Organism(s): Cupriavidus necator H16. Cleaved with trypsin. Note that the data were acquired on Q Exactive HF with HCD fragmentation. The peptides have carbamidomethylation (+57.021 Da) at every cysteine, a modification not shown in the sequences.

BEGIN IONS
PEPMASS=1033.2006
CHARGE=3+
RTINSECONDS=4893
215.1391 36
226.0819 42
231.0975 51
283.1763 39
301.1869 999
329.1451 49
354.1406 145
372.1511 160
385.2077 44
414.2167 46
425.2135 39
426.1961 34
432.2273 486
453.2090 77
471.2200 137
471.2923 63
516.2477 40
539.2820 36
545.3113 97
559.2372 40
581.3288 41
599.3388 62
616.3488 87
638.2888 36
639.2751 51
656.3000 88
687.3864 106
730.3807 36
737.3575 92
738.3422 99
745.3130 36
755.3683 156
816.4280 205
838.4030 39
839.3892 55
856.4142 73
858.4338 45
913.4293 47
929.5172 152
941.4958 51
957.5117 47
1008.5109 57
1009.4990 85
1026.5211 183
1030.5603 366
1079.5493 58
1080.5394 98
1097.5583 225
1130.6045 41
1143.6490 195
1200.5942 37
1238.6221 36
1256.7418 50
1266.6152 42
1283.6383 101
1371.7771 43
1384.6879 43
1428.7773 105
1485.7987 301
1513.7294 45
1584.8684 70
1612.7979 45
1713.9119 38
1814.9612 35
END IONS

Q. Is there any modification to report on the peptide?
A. No, there is none to report.

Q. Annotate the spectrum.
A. 301.1869: y(3) | 432.2273: y(4) | 545.3113: y(5) | 616.3488: y(6) | 687.3864: y(7) | 816.4280: y(8) | 929.5172: y(9) | 1030.5603: y(10) | 1143.6490: y(11) | 1428.7773: y(14) | 1485.7987: y(15) | 1584.8684: y(16) | 1713.9119: y(17) | 1814.9612: y(18) | 372.1511: b(3) | 471.2200: b(4) | 656.3000: b(6) | 755.3683: b(7) | 856.4142: b(8) | 913.4293: b(9) | 1026.5211: b(10) | 1097.5583: b(11) | 1283.6383: b(12) | 1384.6879: b(13) | 1513.7294: b(14) | 1612.7979: b(15) | 283.1763: y(3)-H2O | 414.2167: y(4)-H2O | 226.0819: b(2)-H2O | 354.1406: b(3)-H2O | 453.2090: b(4)-H2O | 638.2888: b(6)-H2O | 639.2751: b(6)-NH3 | 737.3575: b(7)-H2O | 738.3422: b(7)-NH3 | 838.4030: b(8)-H2O | 839.3892: b(8)-NH3 | 1008.5109: b(10)-H2O | 1009.4990: b(10)-NH3 | 1079.5493: b(11)-H2O | 1080.5394: b(11)-NH3 | 1266.6152: b(12)-NH3 | 215.1391: internal-LT | 231.0975: internal-TE | 329.1451: internal-VGGD | 385.2077: internal-IEAA | 516.2477: internal-WTEV

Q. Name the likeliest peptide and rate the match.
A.
- ENQVGQVTGLAWTEVGGDLLTIEAAIMPGK [99%]

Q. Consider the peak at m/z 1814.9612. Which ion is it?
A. The ion observed at m/z 1814.9612 is y(18). It represents the last 18 residues (TEVGGDLLTIEAAIMPGK), charge 1+.